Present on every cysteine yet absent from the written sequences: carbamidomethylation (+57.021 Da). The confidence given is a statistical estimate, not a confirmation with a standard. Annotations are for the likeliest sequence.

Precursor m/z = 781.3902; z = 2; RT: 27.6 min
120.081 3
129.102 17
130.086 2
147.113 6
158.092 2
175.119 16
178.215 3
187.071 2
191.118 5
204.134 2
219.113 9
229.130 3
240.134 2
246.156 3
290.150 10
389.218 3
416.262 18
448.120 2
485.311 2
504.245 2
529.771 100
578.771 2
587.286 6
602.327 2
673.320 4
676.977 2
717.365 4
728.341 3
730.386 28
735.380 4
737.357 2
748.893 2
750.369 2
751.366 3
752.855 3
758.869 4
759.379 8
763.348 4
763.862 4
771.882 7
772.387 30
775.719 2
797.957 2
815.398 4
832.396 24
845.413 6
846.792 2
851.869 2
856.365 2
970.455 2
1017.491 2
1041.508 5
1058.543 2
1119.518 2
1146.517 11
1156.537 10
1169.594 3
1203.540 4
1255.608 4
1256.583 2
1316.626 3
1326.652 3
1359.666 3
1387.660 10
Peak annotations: imm F at 120.081; y1-NH3 at 158.092; y1 at 175.119; int(GE) at 187.071; a2 at 191.118; b2 at 219.113; y2-NH3 at 229.130; y2 at 246.156; b3 at 290.150; b4 at 389.218; y4 at 416.262; b5 at 504.245; y11++ at 529.771; y12-NH3++ at 578.771; y12++ at 587.286; y6 at 602.327; b7 at 717.365; y8 at 730.386; y15-NH3++ at 737.357; parent-H2O++ at 772.387; b8 at 832.396; y9 at 845.413; y11-NH3 at 1041.508; y11 at 1058.543; b12 at 1146.517; y12-NH3 at 1156.537; b13 at 1203.540; y13-NH3 at 1255.608; b14 at 1316.626; y14-NH3 at 1326.652; a15 at 1359.666; b15 at 1387.660
Candidate sequences:
  AFAVDGRDGAGEGLAR - 99%
Mods: none
Chemical formula: C65H104N22O23
Calculated mass: 1560.7645 Da
Intensity explained: 75%
Backbone bonds with an ion: 11 of 15
Residues the ladder does not order: A1-F2, G6-R7, G9-A10, G11-E12

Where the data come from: Recorded for this sample: run type: standard. Peptide fragmentation: HCD. The peptides are synthetic standards.